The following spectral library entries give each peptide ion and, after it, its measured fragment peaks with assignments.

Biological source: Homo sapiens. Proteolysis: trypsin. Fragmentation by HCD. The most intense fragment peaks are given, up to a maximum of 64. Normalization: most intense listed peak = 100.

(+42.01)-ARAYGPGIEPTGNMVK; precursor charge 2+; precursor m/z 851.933
104.053  25 [Imm-M]
129.102  15 [y1-H2O+]
130.086  11 [y1-NH3+]
136.076  8 [Imm-Y]
147.113  37 [y1+]
152.619  4
153.367  4
156.038  4
171.112  7 [internal-GI]
187.324  6
199.221  5
246.181  38 [y2+]
295.529  6
342.178  11
370.173  26 [internal-PTGN]
377.221  17 [y3+]
491.265  6 [y4+]
499.218  7
501.220  6
504.259  16 [b4+]
538.005  5
548.283  11 [y5+]
561.278  16 [b5+]
597.801  15 [b12-H2O++]
630.021  5
663.830  9 [b13++]
715.354  8 [b7+]
729.345  25 [b14++]
746.388  35 [y7+]
749.672  5
795.406  12 [y15++]
800.442  10 [a8+]
810.411  13
818.936  6
819.430  18
828.442  35 [b8+]
842.924  59 [p-H2O++]
875.432  15 [y8+]
893.915  6
915.451  8
916.470  13
930.003  6
957.479  100 [b9+]
1142.582  7 [y11+]
1155.589  16 [b11+]
1199.612  13 [y12+]
1212.606  20 [b12+]
1326.640  55 [b13+]
1427.026  7
1429.684  12 [a14+]
1457.688  41 [b14+]
1528.763  11 [a15+]
1556.759  22 [b15+]
Est. probability: 0.99

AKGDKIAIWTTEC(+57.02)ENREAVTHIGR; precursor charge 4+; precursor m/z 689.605
102.056  4 [Imm-E]
110.072  29 [Imm-H]
120.081  7 [b3-H2O++]
129.102  100
130.065  21
132.081  5
136.076  16
141.102  5
143.118  4
147.113  4
157.133  7
159.092  37 [Imm-W]
166.062  4
175.119  17 [y1+]
185.092  4
192.077  8
200.139  8 [b2+]
209.104  19
232.141  6 [y2+]
235.144  7
251.103  4
283.140  5
288.203  7
308.171  5 [internal-HIG]
345.224  10 [y3+]
372.187  5 [b4+]
385.250  5
396.224  5
414.237  5 [internal-GDKI]
482.283  8 [y4+]
485.273  7
500.281  5 [b5+]
501.276  5
557.304  4
576.816  10 [y10++]
583.333  11 [y5+]
595.357  6 [b6-H2O+]
613.365  5 [b6+]
641.333  5 [y11++]
682.396  4 [y6+]
684.404  9 [b7+]
721.350  17 [y12++]
753.442  5 [y7+]
776.864  5 [y13-H2O++]
785.873  15 [y13++]
797.489  10 [b8+]
814.380  4
821.943  7
836.397  33 [y14++]
864.909  6
877.913  4 [y15-H2O++]
878.405  6 [y15-NH3++]
878.928  5
879.435  15
879.950  7
880.425  7
886.921  38 [y15++]
928.986  13
970.949  4 [y16-H2O++]
979.959  27 [y16++]
1036.497  5 [y17++]
1072.023  8 [y18++]
1072.530  11 [y18++ isotope]
1117.499  7
Est. probability: 0.99

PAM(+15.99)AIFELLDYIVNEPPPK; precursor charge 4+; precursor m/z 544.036
102.055  30 [Imm-E]
110.072  25
111.487  7
120.081  98 [Imm-F]
129.103  16 [y1-H2O+]
136.076  74 [Imm-Y]
147.113  11 [y1+]
166.964  6
169.097  8 [b2+]
175.118  8
199.180  7
215.140  14
236.634  9
238.492  7
244.094  10 [internal-NE]
244.166  33 [y2+]
247.225  9
251.104  10
285.160  13
316.133  40 [b3+]
341.217  60 [y3+]
387.171  61 [b4+]
392.182  8 [internal-LDY]
438.272  100 [y4+]
472.261  12 [a5+]
500.258  27 [b5+]
561.343  8
619.317  8
647.318  15 [b6+]
681.358  10 [y6+]
776.361  26 [b7+]
780.425  14 [y7+]
1156.991  8
Est. probability: 0.99

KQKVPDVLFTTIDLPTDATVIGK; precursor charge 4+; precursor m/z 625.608
101.071  10 [Imm-Q]
110.072  5
120.081  40 [b2-H2O++]
129.102  43 [y1-H2O+]
130.087  7 [y1-NH3+]
136.075  19
147.112  9 [y1+]
157.133  9
171.113  11 [internal-IG]
173.129  5 [internal-TV-CO]
175.119  11
185.164  8
187.144  12 [internal-TI-CO]
199.108  5 [internal-PT]
199.180  11
201.123  16 [internal-TV]
204.134  12 [y2+]
215.139  13 [internal-TI]
227.176  5
229.118  10 [internal-ID]
302.358  7
312.155  11 [internal-VPD]
317.217  10 [y3+]
330.166  11 [internal-TID]
431.211  10 [internal-TTID]
442.247  13 [y9-H2O++]
451.183  5
451.253  100 [y9++]
483.286  9
483.941  9
484.327  8 [b4+]
511.786  18
529.250  4
564.318  5
567.274  10
569.836  11 [b10-H2O++]
578.838  12 [b10++]
588.369  5 [y6+]
611.357  8
615.823  10
619.664  5
620.358  29 [b11-H2O++]
629.369  20 [b11++]
629.862  4
680.348  5
698.367  9
703.399  25 [y7+]
734.411  5 [b13-H2O++]
743.420  91 [b13++]
777.443  10
799.967  19 [b14++]
800.458  9
804.450  24 [y8+]
814.418  15
825.451  12
826.463  20
827.450  5
883.495  20 [y9-H2O+]
884.487  5 [y9-NH3+]
901.502  74 [y9+]
908.546  11 [b8+]
939.548  7
1002.516  5
2255.066  8
Est. probability: 0.99